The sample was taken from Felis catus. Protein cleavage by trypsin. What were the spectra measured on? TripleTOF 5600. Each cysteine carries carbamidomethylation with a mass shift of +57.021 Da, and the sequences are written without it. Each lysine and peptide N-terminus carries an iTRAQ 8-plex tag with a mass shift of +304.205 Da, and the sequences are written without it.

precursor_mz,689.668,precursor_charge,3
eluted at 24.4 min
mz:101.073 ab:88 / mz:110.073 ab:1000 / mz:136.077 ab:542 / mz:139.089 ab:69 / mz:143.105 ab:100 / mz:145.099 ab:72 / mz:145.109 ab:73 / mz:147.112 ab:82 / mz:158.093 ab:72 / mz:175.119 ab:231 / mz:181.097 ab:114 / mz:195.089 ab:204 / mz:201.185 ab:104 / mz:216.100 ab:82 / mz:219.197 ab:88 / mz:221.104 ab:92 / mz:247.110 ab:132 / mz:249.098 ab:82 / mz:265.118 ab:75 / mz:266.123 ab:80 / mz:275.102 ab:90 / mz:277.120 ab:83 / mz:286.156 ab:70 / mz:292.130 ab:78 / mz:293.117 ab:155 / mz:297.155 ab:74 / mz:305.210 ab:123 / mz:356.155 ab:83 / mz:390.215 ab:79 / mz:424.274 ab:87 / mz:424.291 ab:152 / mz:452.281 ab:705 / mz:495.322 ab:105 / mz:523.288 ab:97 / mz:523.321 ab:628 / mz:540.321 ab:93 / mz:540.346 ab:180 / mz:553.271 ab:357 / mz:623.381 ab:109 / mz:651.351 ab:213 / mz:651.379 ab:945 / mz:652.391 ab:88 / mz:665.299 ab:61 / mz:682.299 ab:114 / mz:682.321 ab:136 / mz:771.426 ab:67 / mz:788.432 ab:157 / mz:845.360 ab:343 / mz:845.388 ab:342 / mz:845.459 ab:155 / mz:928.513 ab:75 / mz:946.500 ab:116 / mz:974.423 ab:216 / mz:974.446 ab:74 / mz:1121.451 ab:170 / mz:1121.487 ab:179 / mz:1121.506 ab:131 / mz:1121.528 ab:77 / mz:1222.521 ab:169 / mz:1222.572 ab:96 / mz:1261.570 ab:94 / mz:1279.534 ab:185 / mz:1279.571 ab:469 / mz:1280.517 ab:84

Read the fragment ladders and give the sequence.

Precursor m/z 689.668 at 3+ works out to 2065.982 Da neutral mass.

The y ladder begins at 19.018 (water plus a proton) and is read from the C-terminus:
y1 175.119: +156.101 = R
y3 390.215: +215.096 = a gap that fits N + T, or Q + S (order open)
y4 553.271: +163.056 = Y
y5 682.321: +129.050 = E
y6 845.388: +163.067 = Y
y7 974.423: +129.035 = E
y8 1121.487: +147.064 = F
y9 1222.521: +101.034 = T
What remains between the final y ion and the whole peptide (MH+)? 844.47 = a stretch of undetermined residues

b series, read from the N-terminus, starting from a proton (1.007):
b1 452.281: +451.274 = F with the terminal +304.21
b2 523.321: +71.040 = A
b3 651.379: +128.058 = Q
b4 788.432: +137.053 = H
b5 845.459: +57.027 = G
b6 946.500: +101.041 = T

Putting the steps together: FAQHGTFEYEY<215.096>R. This is not a full sequence.

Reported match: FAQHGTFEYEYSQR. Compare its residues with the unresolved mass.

SQ weighs 215.091, for the gap of 215.096.
Peptide mass: 2065.980 Da (calculated).

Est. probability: 99%
Matched peaks: y1 175.12, y3 390.22, y4 553.27, y5 682.32, y6 845.39, y7 974.42, y8 1121.49, y9 1222.52, y10 1279.57, b1 452.28, b2 523.32, b3 651.38, b4 788.43, b5 845.46, b6 946.50, y1-NH3 158.09, y2-NH3 286.16, y5-NH3 665.30, y10-H2O 1261.57, a1 424.29, a2 495.32, a3 623.38, internal HG 195.09, internal SQ 216.10, internal QH 266.12, internal FE 277.12, immonium H 110.07, immonium Y 136.08, tag ion 305.21